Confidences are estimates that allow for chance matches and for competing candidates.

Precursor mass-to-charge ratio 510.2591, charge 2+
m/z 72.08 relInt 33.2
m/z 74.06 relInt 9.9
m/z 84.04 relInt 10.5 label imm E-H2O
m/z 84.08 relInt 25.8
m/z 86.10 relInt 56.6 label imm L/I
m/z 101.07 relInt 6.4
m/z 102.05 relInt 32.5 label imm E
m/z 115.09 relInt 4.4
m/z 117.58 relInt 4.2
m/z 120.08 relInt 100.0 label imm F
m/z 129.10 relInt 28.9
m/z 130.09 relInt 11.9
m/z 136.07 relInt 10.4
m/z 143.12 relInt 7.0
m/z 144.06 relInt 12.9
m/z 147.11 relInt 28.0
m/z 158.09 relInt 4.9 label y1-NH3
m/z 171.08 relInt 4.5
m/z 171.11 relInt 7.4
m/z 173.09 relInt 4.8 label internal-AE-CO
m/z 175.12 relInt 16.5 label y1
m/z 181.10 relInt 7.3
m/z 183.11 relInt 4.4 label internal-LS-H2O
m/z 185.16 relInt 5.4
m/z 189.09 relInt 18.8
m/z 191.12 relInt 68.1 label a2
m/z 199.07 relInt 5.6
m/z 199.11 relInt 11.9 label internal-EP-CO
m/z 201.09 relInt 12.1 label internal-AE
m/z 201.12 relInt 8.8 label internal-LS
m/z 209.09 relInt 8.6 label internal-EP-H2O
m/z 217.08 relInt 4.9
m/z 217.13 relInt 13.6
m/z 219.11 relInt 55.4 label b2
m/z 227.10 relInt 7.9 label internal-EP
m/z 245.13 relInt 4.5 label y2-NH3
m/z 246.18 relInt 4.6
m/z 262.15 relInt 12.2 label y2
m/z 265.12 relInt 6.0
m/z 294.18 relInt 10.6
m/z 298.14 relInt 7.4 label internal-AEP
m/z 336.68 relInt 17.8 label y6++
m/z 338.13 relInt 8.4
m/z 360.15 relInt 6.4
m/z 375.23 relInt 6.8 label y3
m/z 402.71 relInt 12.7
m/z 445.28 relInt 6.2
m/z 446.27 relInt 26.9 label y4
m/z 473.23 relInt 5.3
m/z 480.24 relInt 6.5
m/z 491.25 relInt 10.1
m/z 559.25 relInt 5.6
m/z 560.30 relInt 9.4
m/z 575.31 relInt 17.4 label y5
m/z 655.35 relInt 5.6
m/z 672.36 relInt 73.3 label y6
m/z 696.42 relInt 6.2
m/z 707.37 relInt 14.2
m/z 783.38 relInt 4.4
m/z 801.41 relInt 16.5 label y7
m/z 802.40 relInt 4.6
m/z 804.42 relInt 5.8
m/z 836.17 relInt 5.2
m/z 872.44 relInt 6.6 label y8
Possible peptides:
  FAEPEALSR, probability 0.99
Mods: none
Theoretical neutral mass: 1018.5084 Da
Precursor mass error: -4.6 ppm
Explained intensity: 60%
Cleavages seen: 8 of 8
From protein: Riboflavin biosynthesis protein (ribF, A0A0K2GC60)
Measured neutral mass: 1018.504 Da
Apparently also in the isolation window: DTPFDGAAVK, charge 2, m/z 510.75; its peaks: 147.11: y1, 217.08: b2, 246.18: y2, 445.28: y5, 560.30: y6, 707.37: y7, 804.42: y8

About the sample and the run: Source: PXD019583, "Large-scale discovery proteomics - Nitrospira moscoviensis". Organism: Nitrospira moscoviensis. Recorded for this sample: run type: fraction series; strain: M-1; genome: NZ_CP011801.1; material: cells; medium: NOB mineral salts medium with nitrite; setting: membrane bioreactor, steady state; extract: soluble protein fraction, high pH reversed-phase fractionated; fraction: high pH fraction 2. Peptides were produced with trypsin as the protease. These spectra were measured on Q Exactive.